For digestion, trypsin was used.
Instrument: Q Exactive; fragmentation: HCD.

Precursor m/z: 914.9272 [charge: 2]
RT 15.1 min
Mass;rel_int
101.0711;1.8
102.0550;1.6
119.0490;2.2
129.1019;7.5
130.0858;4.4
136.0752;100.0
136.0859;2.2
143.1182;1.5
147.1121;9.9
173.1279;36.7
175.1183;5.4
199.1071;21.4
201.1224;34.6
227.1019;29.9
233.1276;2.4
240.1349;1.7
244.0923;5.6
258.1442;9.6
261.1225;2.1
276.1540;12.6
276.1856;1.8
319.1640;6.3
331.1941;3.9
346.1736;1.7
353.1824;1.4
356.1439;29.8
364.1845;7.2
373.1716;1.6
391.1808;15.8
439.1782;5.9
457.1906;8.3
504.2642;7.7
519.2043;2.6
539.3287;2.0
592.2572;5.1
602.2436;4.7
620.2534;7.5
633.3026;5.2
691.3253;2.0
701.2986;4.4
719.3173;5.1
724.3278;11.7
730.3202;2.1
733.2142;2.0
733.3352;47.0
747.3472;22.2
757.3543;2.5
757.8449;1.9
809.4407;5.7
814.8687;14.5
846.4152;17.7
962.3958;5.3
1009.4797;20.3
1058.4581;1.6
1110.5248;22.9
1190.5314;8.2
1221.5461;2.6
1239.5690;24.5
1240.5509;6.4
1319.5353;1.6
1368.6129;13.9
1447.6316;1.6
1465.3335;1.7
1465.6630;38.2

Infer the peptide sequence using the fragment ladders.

The uncharged mass of the precursor at m/z 914.9272 (2+) is 1827.840 Da.

y series, C-terminal end first, starting from the mass of water plus a proton (19.018):
y1 147.1121: +128.0943 = K
y2 276.1540: +129.0419 = E
y3 391.1808: +115.0268 = D
y4 504.2642: +113.0834 = L/I
y5 633.3026: +129.0384 = E
y6 747.3472: +114.0446 = N
y7 846.4152: +99.0680 = V
y8 1009.4797: +163.0645 = Y
y9 1110.5248: +101.0451 = T
y10 1239.5690: +129.0442 = E
y11 1368.6129: +129.0439 = E
y12 1465.6630: +97.0501 = P
How far from the last y ion to MH+? 363.18 = an unresolved gap

b series | from N-terminus | start H+ (1.007):
b2 201.1224: +200.1151 = a gap that fits L/I + S, or T + V (order open)
b3 364.1845: +163.0621 = Y
b(n) 719.3173: +355.1328 = an unresolved gap

Combined: <gap 200.1151>YPEETYVNELDEK. These steps give only the mass of each gap. Any L could be I.

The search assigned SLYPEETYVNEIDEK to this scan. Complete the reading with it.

SL accounts for the 200.1151 gap (calc. 200.116).
Total: 1827.841 Da calculated, 1827.840 Da from the precursor.

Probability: 99%
Peak assignments: 147.1121: y1; 276.1540: y2; 391.1808: y3; 504.2642: y4; 633.3026: y5; 747.3472: y6; 846.4152: y7; 1009.4797: y8; 1110.5248: y9; 1239.5690: y10; 1368.6129: y11; 1465.6630: y12; 733.3352: y12++; 814.8687: y13++; 201.1224: b2; 364.1845: b3; 719.3173: b6; 129.1019: y1-H2O; 130.0858: y1-NH3; 258.1442: y2-H2O; 373.1716: y3-H2O; 730.3202: y6-NH3; 724.3278: y12-H2O++; 346.1736: b3-H2O; 173.1279: a2; 691.3253: a6; 199.1071: int. PE-CO; 227.1019: int. PE; 233.1276: int. YP-CO; 244.0923: int. NE; 261.1225: int. YP; 356.1439: int. PEE; 457.1906: int. PEET; 519.2043: int. YPEE; 620.2534: int. PEETY; 102.0550: E immonium; 136.0752: Y immonium